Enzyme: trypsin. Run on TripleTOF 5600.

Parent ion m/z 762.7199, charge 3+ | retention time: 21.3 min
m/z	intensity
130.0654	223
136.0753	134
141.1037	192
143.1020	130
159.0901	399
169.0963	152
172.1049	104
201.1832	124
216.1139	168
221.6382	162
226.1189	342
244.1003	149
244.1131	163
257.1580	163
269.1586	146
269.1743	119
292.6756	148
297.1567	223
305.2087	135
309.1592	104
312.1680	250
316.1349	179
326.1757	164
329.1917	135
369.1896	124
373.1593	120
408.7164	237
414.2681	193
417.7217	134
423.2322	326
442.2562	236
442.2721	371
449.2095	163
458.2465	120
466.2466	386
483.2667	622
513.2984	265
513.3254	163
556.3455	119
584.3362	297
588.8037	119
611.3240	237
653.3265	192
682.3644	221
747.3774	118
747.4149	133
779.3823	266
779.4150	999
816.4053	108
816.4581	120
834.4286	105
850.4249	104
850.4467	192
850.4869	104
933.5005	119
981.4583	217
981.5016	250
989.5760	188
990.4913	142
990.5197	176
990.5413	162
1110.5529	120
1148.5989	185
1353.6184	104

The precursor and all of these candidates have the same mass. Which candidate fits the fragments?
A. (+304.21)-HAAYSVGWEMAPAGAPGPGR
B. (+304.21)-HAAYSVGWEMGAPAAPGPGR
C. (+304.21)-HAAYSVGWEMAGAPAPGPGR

A ((+304.21)-HAAYSVGWEMAPAGAPGPGR). Ion matches (b and y): 22 for A, 19 for B and 20 for C.

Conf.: high
Matched peaks:
m/z 329.1917: y3
m/z 483.2667: y5
m/z 611.3240: y7
m/z 682.3644: y8
m/z 779.4150: y9
m/z 850.4467: y10
m/z 981.5016: y11
m/z 1110.5529: y12
m/z 1353.6184: y14
m/z 442.2721: b1
m/z 221.6382: b1++
m/z 513.2984: b2
m/z 257.1580: b2++
m/z 584.3362: b3
m/z 292.6756: b3++
m/z 747.4149: b4
m/z 834.4286: b5
m/z 417.7217: b5++
m/z 933.5005: b6
m/z 990.5413: b7
m/z 588.8037: b8++
m/z 653.3265: b9++
m/z 312.1680: y3-NH3
m/z 369.1896: y4-NH3
m/z 466.2466: y5-NH3
m/z 408.7164: b5-H2O++
m/z 458.2465: b6-H2O++
m/z 556.3455: a3
m/z 169.0963: internal-AP
m/z 226.1189: internal-PAG
m/z 297.1567: internal-APAG
m/z 136.0753: imm. Y
m/z 159.0901: imm. W
m/z 305.2087: tag ion